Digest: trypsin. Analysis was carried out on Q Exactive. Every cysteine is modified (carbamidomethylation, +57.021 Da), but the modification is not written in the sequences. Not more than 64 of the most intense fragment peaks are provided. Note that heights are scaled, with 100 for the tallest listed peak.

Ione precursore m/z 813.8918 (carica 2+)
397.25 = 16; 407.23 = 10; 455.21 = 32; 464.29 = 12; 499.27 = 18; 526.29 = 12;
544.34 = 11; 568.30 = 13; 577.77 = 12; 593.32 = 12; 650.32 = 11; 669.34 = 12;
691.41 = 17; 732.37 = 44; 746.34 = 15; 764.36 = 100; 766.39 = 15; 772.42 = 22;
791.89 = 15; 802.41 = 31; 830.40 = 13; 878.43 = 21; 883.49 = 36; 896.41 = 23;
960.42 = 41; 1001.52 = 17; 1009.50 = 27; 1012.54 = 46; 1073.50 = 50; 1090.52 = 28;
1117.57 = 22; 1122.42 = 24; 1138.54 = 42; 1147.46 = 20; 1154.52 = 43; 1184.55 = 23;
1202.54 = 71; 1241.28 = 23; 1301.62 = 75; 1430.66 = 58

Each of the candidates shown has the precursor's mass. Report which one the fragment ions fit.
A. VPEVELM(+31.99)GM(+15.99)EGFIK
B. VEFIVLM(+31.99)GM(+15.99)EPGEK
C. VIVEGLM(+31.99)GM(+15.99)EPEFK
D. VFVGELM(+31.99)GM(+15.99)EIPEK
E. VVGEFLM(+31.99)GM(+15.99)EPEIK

A.

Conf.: 90%
Peak annotations: 764.36 [y13^2]; 1301.62 [y11]; 1202.54 [y10]; 1430.66 [y12]; 1073.50 [y9]; 1138.54 [y10-64]; 960.42 [y8]; 455.21 [internal-PEVE]; 802.41 [a7]; 1184.55 [y10-18]; 896.41 [y8-64]; 830.40 [b7]; 568.30 [internal-PEVEL]; 464.29 [y4]; 593.32 [y5]; 407.23 [b4-18]